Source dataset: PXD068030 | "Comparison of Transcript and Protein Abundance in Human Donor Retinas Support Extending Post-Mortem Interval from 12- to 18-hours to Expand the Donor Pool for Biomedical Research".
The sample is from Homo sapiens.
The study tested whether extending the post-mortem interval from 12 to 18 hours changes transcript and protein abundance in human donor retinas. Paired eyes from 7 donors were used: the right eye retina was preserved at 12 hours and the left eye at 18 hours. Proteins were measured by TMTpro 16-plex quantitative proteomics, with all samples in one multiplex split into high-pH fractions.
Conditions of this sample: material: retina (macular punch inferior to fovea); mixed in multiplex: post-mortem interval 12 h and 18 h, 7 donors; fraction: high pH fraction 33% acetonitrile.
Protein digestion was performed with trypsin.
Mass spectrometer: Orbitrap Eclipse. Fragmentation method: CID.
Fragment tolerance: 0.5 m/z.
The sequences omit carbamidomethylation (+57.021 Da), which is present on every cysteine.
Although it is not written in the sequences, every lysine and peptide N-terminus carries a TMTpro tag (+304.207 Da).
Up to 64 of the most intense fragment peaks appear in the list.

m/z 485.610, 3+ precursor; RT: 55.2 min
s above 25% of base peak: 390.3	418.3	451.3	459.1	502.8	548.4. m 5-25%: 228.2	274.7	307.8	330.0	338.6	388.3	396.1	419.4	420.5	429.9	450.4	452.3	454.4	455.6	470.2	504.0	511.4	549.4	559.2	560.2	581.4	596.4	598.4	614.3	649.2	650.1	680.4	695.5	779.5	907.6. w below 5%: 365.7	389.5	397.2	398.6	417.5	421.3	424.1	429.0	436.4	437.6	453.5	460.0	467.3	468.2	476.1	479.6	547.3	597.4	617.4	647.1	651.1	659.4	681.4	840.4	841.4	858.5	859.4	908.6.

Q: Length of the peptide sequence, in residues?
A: 7 amino acid residues.

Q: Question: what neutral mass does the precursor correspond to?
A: 1453.808 Da, calculated as (m/z − 1.00728) × 3.

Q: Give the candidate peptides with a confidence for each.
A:
- LCVDDPK (prob. 85%)

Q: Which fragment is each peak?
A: 274.7 is y(2)^2, 418.3 is b(1), 419.4 is b(1)+i, 451.3 is y(1), 452.3 is y(1)+i, 454.4 is b(5)^2, 502.8 is b(6)^2, 548.4 is y(2), 549.4 is y(2)+i, 659.4 is b(3)-H2O, 907.6 is b(5), 908.6 is b(5)+i

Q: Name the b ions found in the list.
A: b1, b5 and b6.